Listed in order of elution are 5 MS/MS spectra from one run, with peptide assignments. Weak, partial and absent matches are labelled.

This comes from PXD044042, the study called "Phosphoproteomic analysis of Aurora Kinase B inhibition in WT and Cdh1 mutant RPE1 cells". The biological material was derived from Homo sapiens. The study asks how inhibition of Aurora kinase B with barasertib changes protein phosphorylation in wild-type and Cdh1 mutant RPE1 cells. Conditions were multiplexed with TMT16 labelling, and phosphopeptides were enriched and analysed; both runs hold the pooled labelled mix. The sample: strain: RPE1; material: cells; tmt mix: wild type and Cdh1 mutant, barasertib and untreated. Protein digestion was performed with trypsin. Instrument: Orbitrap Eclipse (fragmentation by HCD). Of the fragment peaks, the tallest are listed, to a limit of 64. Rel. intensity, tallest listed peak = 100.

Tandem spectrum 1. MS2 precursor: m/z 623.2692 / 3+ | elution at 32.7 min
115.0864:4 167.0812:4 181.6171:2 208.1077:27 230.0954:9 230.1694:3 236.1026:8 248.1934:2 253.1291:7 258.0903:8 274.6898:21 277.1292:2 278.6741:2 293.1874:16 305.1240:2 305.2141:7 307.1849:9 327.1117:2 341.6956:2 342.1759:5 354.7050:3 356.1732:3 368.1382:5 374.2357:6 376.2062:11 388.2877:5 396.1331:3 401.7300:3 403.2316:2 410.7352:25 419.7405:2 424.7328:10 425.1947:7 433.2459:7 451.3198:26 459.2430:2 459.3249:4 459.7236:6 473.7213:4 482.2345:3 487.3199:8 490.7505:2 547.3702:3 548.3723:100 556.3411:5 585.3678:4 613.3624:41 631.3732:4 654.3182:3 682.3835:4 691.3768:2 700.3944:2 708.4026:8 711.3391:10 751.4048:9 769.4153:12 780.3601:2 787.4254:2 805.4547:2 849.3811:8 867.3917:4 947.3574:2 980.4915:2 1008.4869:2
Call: [TMTpro]-S[Phospho]LS[Phospho]GSS[Phospho]PC[Carbamidomethyl]PK[TMTpro]
Confidence: 65%
Other contenders: [TMTpro]-S[Phospho]LS[Phospho]GS[Phospho]SPC[Carbamidomethyl]PK[TMTpro] (confidence 15%); [TMTpro]-S[Phospho]LSGS[Phospho]S[Phospho]PC[Carbamidomethyl]PK[TMTpro] (confidence 15%)
Protein: Serine/arginine repetitive matrix protein 2 (SRRM2, Q9UQ35)
Peak identities, taking the likeliest candidate:
115.0864 4 n/a
167.0812 4 n/a
181.6171 2 n/a
208.1077 27 n/a
230.0954 9 n/a
230.1694 3 n/a
236.1026 8 n/a
248.1934 2 n/a
253.1291 7 n/a
258.0903 8 n/a
274.6898 21 y2++
277.1292 2 n/a
278.6741 2 n/a
293.1874 16 n/a
305.1240 2 n/a
305.2141 7 tag ion
307.1849 9 n/a
327.1117 2 n/a
341.6956 2 n/a
342.1759 5 n/a
354.7050 3 y3++
356.1732 3 n/a
368.1382 5 n/a
374.2357 6 n/a
376.2062 11 n/a
388.2877 5 n/a
396.1331 3 n/a
401.7300 3 n/a
403.2316 2 y4++
410.7352 25 n/a
419.7405 2 n/a
424.7328 10 n/a
425.1947 7 n/a
433.2459 7 n/a
451.3198 26 y1
459.2430 2 n/a
459.3249 4 n/a
459.7236 6 n/a
473.7213 4 n/a
482.2345 3 n/a
487.3199 8 b2-H3PO4
490.7505 2 n/a
547.3702 3 n/a
548.3723 100 y2
556.3411 5 n/a
585.3678 4 n/a
613.3624 41 n/a
631.3732 4 n/a
654.3182 3 b3-H3PO4
682.3835 4 n/a
691.3768 2 y3-NH3
700.3944 2 n/a
708.4026 8 y3
711.3391 10 b4-H3PO4
751.4048 9 n/a
769.4153 12 n/a
780.3601 2 n/a
787.4254 2 n/a
805.4547 2 y4
849.3811 8 n/a
867.3917 4 n/a
947.3574 2 n/a
980.4915 2 n/a
1008.4869 2 n/a

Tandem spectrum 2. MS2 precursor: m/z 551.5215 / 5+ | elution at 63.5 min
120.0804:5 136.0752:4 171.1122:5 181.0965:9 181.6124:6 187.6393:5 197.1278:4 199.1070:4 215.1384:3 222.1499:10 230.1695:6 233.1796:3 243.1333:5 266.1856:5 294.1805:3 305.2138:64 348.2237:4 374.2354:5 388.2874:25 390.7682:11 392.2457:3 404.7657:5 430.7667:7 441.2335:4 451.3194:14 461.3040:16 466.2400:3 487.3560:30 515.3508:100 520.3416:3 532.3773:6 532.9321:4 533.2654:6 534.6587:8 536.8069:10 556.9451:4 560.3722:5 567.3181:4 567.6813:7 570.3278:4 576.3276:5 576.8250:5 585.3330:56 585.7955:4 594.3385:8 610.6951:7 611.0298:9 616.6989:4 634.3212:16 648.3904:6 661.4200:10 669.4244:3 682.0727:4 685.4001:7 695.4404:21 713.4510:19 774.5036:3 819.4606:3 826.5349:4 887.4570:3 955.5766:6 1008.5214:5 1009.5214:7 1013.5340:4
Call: [TMTpro]-PLPTLEVK[TMTpro]PPDRPSS[Phospho]K[TMTpro]
Confidence: 80%
Other contenders: [TMTpro]-PLPTLEVK[TMTpro]PPDRPS[Phospho]SK[TMTpro] (confidence 15%)
Protein: Splicing factor, suppressor of white-apricot homolog (SFSWAP, Q12872)
Peak identities, taking the likeliest candidate:
120.0804 5 n/a
136.0752 4 n/a
171.1122 5 int PT-CO
181.0965 9 int PT-H2O
181.6124 6 n/a
187.6393 5 n/a
197.1278 4 int TL-H2O
199.1070 4 int PT
215.1384 3 int TL
222.1499 10 n/a
230.1695 6 n/a
233.1796 3 n/a
243.1333 5 int LE
266.1856 5 n/a
294.1805 3 n/a
305.2138 64 tag ion
348.2237 4 n/a
374.2354 5 n/a
388.2874 25 n/a
390.7682 11 n/a
392.2457 3 n/a
404.7657 5 n/a
430.7667 7 y5-H3PO4++
441.2335 4 int PTLE
451.3194 14 y1
461.3040 16 n/a
466.2400 3 int PPDR
487.3560 30 a2
515.3508 100 b2
520.3416 3 y2-H3PO4
532.3773 6 int VK[TMTpro]
532.9321 4 n/a
533.2654 6 n/a
534.6587 8 n/a
536.8069 10 y7-H3PO4++
556.9451 4 n/a
560.3722 5 n/a
567.3181 4 y9+++
567.6813 7 n/a
570.3278 4 n/a
576.3276 5 n/a
576.8250 5 n/a
585.3330 56 y8-H3PO4++
585.7955 4 y7++
594.3385 8 n/a
610.6951 7 n/a
611.0298 9 n/a
616.6989 4 n/a
634.3212 16 y8++
648.3904 6 n/a
661.4200 10 int EVK[TMTpro]
669.4244 3 n/a
682.0727 4 n/a
685.4001 7 n/a
695.4404 21 b4-H2O
713.4510 19 b4
774.5036 3 int LEVK[TMTpro]
819.4606 3 n/a
826.5349 4 b5
887.4570 3 n/a
955.5766 6 b6
1008.5214 5 n/a
1009.5214 7 n/a
1013.5340 4 n/a

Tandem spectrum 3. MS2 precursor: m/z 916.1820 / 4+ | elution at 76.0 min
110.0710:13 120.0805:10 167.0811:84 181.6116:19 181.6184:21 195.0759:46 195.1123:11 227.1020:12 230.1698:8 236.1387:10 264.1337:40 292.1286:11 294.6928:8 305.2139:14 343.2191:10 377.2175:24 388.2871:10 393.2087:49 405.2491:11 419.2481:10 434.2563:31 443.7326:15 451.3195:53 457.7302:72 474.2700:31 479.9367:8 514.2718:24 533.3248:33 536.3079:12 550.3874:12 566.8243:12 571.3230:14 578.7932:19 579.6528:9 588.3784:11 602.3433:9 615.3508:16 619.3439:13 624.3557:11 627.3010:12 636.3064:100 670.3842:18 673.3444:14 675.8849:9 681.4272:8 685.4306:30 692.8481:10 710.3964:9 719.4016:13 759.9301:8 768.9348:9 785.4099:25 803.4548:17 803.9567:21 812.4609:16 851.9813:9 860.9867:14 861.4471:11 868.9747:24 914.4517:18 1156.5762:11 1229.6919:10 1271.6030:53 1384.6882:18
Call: [TMTpro]-EVHDELEDLPS[Phospho]PPPPLS[Phospho]PPPTTS[Phospho]PHK[TMTpro]
Confidence: 65%
Other contenders: [TMTpro]-EVHDELEDLPS[Phospho]PPPPLS[Phospho]PPPT[Phospho]TSPHK[TMTpro] (confidence 15%); [TMTpro]-EVHDELEDLPS[Phospho]PPPPLS[Phospho]PPPTT[Phospho]SPHK[TMTpro] (confidence 15%)
Protein: Gephyrin (GPHN, Q9NQX3)
Peak identities, taking the likeliest candidate:
110.0710 13 immonium H
120.0805 10 n/a
167.0811 84 n/a
181.6116 19 n/a
181.6184 21 n/a
195.0759 46 n/a
195.1123 11 int PP
227.1020 12 n/a
230.1698 8 n/a
236.1387 10 n/a
264.1337 40 n/a
292.1286 11 n/a
294.6928 8 y2++
305.2139 14 tag ion
343.2191 10 y3++
377.2175 24 n/a
388.2871 10 n/a
393.2087 49 b4++
405.2491 11 int PPPL
419.2481 10 n/a
434.2563 31 b1
443.7326 15 n/a
451.3195 53 y1
457.7302 72 b5++
474.2700 31 n/a
479.9367 8 n/a
514.2718 24 b6++
533.3248 33 b2
536.3079 12 n/a
550.3874 12 n/a
566.8243 12 n/a
571.3230 14 n/a
578.7932 19 b7++
579.6528 9 n/a
588.3784 11 y2
602.3433 9 n/a
615.3508 16 n/a
619.3439 13 n/a
624.3557 11 y9-H3PO4++
627.3010 12 b8-H2O++
636.3064 100 b8++
670.3842 18 b3
673.3444 14 y9++
675.8849 9 n/a
681.4272 8 n/a
685.4306 30 y3
692.8481 10 b9++
710.3964 9 n/a
719.4016 13 n/a
759.9301 8 n/a
768.9348 9 n/a
785.4099 25 b4
803.4548 17 n/a
803.9567 21 n/a
812.4609 16 n/a
851.9813 9 n/a
860.9867 14 n/a
861.4471 11 y13-H3PO4++
868.9747 24 n/a
914.4517 18 b5
1156.5762 11 b7
1229.6919 10 n/a
1271.6030 53 b8
1384.6882 18 b9

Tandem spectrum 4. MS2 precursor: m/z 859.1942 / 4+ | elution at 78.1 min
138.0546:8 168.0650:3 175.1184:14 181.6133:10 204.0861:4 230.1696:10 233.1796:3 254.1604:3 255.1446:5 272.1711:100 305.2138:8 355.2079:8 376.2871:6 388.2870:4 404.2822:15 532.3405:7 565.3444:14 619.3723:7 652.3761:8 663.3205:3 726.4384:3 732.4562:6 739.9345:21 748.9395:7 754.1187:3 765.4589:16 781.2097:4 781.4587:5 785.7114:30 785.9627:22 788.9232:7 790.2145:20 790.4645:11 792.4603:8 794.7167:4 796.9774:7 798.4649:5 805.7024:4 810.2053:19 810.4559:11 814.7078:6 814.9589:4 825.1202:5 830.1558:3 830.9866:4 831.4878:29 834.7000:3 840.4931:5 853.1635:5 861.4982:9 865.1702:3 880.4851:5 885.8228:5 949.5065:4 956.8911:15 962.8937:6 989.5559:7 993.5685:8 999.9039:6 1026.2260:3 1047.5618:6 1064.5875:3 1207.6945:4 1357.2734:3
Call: [TMTpro]-VQSLEGEK[TMTpro]LS[Phospho]PK[TMTpro]S[Phospho]DISPLT[Phospho]PR
Confidence: 98%
Other contenders: none close
Modifications: a TMTpro tag on the N-terminus, a TMTpro tag on K8, phosphorylation on S10, a TMTpro tag on K12, phosphorylation on S13 and phosphorylation on T19
Protein: Microtubule-associated protein 1B (MAP1B, P46821)
Peak identities:
138.0546 8 n/a
168.0650 3 n/a
175.1184 14 y1
181.6133 10 n/a
204.0861 4 n/a
230.1696 10 n/a
233.1796 3 n/a
254.1604 3 y2-H2O
255.1446 5 y2-NH3
272.1711 100 y2
305.2138 8 tag ion
355.2079 8 y3-H3PO4
376.2871 6 a1
388.2870 4 n/a
404.2822 15 b1
532.3405 7 b2
565.3444 14 y5-H3PO4
619.3723 7 b3
652.3761 8 y6-H3PO4
663.3205 3 y5
726.4384 3 n/a
732.4562 6 b4
739.9345 21 n/a
748.9395 7 n/a
754.1187 3 n/a
765.4589 16 y7-H3PO4
781.2097 4 n/a
781.4587 5 n/a
785.7114 30 n/a
785.9627 22 n/a
788.9232 7 y11-H3PO4++
790.2145 20 n/a
790.4645 11 n/a
792.4603 8 n/a
794.7167 4 n/a
796.9774 7 b9++
798.4649 5 n/a
805.7024 4 n/a
810.2053 19 n/a
810.4559 11 n/a
814.7078 6 n/a
814.9589 4 n/a
825.1202 5 n/a
830.1558 3 n/a
830.9866 4 n/a
831.4878 29 b10-H3PO4++
834.7000 3 precursor-H3PO4++++
840.4931 5 n/a
853.1635 5 n/a
861.4982 9 b5
865.1702 3 n/a
880.4851 5 n/a
885.8228 5 n/a
949.5065 4 n/a
956.8911 15 n/a
962.8937 6 n/a
989.5559 7 n/a
993.5685 8 n/a
999.9039 6 n/a
1026.2260 3 n/a
1047.5618 6 b7
1064.5875 3 n/a
1207.6945 4 n/a
1357.2734 3 n/a

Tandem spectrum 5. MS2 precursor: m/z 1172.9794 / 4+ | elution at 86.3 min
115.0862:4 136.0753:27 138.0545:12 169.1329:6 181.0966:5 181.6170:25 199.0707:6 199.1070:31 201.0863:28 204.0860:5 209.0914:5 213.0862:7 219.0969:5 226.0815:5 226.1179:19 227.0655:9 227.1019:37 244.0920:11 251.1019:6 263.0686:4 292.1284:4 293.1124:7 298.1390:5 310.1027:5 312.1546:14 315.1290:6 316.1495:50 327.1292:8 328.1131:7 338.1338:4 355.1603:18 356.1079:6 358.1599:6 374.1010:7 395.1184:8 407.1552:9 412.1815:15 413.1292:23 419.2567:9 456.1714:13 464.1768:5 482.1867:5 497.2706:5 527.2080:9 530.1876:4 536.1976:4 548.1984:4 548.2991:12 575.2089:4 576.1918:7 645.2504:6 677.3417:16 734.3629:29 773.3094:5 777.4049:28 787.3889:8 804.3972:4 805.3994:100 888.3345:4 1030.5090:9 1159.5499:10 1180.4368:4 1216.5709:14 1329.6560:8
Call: [TMTpro]-NEEGAPQEGILEDM[Oxidation]PVDPDNEAYEMPS[Phospho]EEGYQDYEPEA as its M+2 isotope
Confidence: 40%
Other contenders: [TMTpro]-NEEGAPQEGILEDMPVDPDNEAYEM[Oxidation]PSEEGY[Phospho]QDYEPEA as its M+2 isotope (confidence 10%); [TMTpro]-NEEGAPQEGILEDM[Oxidation]PVDPDNEAYEMPSEEGY[Phospho]QDYEPEA as its M+2 isotope (confidence 10%); [TMTpro]-NEEGAPQEGILEDM[Oxidation]PVDPDNEAYEMPSEEGYQDY[Phospho]EPEA as its M+2 isotope (confidence 10%)
Peak identities, taking the likeliest candidate:
115.0862 4 n/a
136.0753 27 immonium Y
138.0545 12 n/a
169.1329 6 n/a
181.0966 5 n/a
181.6170 25 n/a
199.0707 6 n/a
199.1070 31 int EP-CO
201.0863 28 y2-H2O
204.0860 5 n/a
209.0914 5 int EP-H2O
213.0862 7 int DP
219.0969 5 y2
226.0815 5 int NE-H2O
226.1179 19 int PQ
227.0655 9 n/a
227.1019 37 int EP
244.0920 11 int NE
251.1019 6 n/a
263.0686 4 int DM[Oxidation]
292.1284 4 int YQ
293.1124 7 int YE
298.1390 5 y3-H2O
310.1027 5 n/a
312.1546 14 int PVD
315.1290 6 int QEG
316.1495 50 y3
327.1292 8 int PDN
328.1131 7 int DPD
338.1338 4 n/a
355.1603 18 int PQE
356.1079 6 n/a
358.1599 6 int LED
374.1010 7 n/a
395.1184 8 n/a
407.1552 9 int YQD
412.1815 15 int PQEG
413.1292 23 n/a
419.2567 9 b1
456.1714 13 int PDNE
464.1768 5 int GYQD
482.1867 5 n/a
497.2706 5 n/a
527.2080 9 int PDNEA
530.1876 4 n/a
536.1976 4 int QDYE
548.1984 4 n/a
548.2991 12 b2
575.2089 4 n/a
576.1918 7 n/a
645.2504 6 n/a
677.3417 16 b3
734.3629 29 b4
773.3094 5 n/a
777.4049 28 a5
787.3889 8 b5-H2O
804.3972 4 n/a
805.3994 100 b5
888.3345 4 n/a
1030.5090 9 b7
1159.5499 10 b8
1180.4368 4 n/a
1216.5709 14 b9
1329.6560 8 b10